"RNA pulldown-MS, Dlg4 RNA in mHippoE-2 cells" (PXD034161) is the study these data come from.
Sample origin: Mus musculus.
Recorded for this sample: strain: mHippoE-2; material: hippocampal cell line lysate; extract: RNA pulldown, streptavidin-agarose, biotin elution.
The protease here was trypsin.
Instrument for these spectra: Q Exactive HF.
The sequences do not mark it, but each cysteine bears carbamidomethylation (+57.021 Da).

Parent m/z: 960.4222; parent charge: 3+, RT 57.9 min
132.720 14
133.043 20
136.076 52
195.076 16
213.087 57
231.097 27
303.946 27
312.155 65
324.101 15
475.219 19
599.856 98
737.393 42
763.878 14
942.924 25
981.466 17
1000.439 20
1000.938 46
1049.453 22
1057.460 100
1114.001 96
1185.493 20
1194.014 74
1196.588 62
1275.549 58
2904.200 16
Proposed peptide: ETVYCLNDDDETEVSKEDTIQGYR
Assignment confidence: strong, 90%
Theoretical neutral mass: 2878.2451 Da
Matched intensity: 80%
Bonds covered: 10 of 23
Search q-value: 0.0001
From protein: X-ray repair cross-complementing protein 5 (Xrcc5, P27641)
Location: 292-315
Organism: Mus musculus
What each peak is: 737.393 -> y6, 981.466 -> y8, 1196.588 -> y10, 942.924 -> y16^2, 1000.439 -> y17^2, 1057.460 -> y18^2, 1114.001 -> y19^2, 1194.014 -> y20^2, 1275.549 -> y21^2, 231.097 -> b2, 1185.493 -> y20-NH3^2, 213.087 -> b2-H2O, 312.155 -> b3-H2O, 475.219 -> b4-H2O, 324.101 -> internal YC, 133.043 -> C(cam) immonium, 136.076 -> Y immonium, 1000.938 -> y17^2 M+1